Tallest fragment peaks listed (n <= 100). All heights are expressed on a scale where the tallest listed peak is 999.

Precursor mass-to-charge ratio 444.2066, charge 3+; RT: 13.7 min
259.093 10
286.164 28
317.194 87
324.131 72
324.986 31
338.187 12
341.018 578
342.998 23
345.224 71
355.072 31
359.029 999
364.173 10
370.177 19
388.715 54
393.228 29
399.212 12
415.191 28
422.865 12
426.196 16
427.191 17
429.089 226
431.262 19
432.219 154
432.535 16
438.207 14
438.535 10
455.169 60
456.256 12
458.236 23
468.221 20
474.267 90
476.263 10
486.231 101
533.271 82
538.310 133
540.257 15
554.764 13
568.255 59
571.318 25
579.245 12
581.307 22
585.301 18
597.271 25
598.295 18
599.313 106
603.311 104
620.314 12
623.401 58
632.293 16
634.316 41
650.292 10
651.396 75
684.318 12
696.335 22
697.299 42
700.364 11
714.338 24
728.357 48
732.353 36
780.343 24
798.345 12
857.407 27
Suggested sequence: DAHMLETTDAAR (high)
Modified residues: none
Formula: C53H87N17O21S
Theoretical neutral mass: 1329.5983 Da
Bonds covered: 7 of 11
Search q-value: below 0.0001
Organism: Myxococcus xanthus
Neutral mass: 1329.598 Da
Residues whose order the peaks leave open: D1-H3, A10-R12
Interpreted peaks:
y3 317.194
b3 324.131
y4-NH3 415.191
y4 432.219
prec-H2O³⁺ 438.207
prec-NH3³⁺ 438.535
b4 455.169
y5 533.271
a5 540.257
b5 568.255
y6 634.316
b6 697.299
b7-H2O 780.343
b7 798.345
Probably mixed in: EREALEEEVAR [z=3] - y3 345.224, y4 474.267, b4 486.231, b5 599.313, y5 603.311, b6 728.357, y6 732.353

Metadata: The sample is from Myxococcus xanthus DK 1622. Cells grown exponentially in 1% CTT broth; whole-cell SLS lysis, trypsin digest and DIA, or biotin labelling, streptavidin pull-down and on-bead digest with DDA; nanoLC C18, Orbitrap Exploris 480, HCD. Conditions of this sample: strain: DK1622 background; material: cells. The peptides result from digestion with trypsin. Mass spectrometer Orbitrap Exploris 480, fragmentation HCD.